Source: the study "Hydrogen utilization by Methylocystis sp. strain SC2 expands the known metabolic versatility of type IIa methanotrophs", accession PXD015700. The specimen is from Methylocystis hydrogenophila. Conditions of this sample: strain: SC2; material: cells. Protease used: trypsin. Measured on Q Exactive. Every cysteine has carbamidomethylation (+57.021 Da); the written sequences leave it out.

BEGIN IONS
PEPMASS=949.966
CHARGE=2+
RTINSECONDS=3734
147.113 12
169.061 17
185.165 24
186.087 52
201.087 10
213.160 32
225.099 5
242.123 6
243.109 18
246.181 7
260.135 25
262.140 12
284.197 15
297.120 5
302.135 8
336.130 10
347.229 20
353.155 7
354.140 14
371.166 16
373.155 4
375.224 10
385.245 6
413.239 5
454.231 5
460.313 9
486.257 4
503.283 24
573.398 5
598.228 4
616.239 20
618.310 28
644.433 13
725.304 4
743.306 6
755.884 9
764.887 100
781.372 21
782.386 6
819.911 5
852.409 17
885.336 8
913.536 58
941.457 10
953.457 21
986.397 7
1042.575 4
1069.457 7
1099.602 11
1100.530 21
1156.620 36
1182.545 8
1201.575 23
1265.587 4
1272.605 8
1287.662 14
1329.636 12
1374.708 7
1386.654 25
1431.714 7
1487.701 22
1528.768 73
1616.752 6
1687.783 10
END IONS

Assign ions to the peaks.
147.11,y1 +K
246.18,y2 +V
347.23,y3 +T
460.31,y4 +I
573.40,y5 +L
644.43,y6 +A
913.54,y9 +PGD
1042.58,y10 +E
1099.60,y11 +G
1156.62,y12 +G
1287.66,y13 +M
1431.71,y15 +GS
1528.77,y16 +P
764.89,y16^2
186.09,b2 +GQ
243.11,b3 +G
371.17,b4 +Q
986.40,b11
755.88,y16-18^2
819.91,y17-18^2
169.06,b2-17
225.10,b3-18
353.16,b4-18
354.14,b4-17
725.30,b8-18
941.46,precursor-17^2
373.16,PGSM internal
454.23,PGDAL internal

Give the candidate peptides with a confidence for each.
GQGQPGSMGGEPGDALITVK 0.99
Further peaks fit a co-eluting peptide: VLAETGGATFTAYDQIDK, 2+, precursor 950.47. Ions: b2 213.16, y2 262.14, b3 284.20, y3 375.22, b4 413.24, y4 503.28, y5 618.31, y6 781.37, y7 852.41, y8 953.46, y9 1100.53, y10 1201.58, y11 1272.61, y12 1329.64, y13 1386.65, y14 1487.70, y15 1616.75, y16 1687.78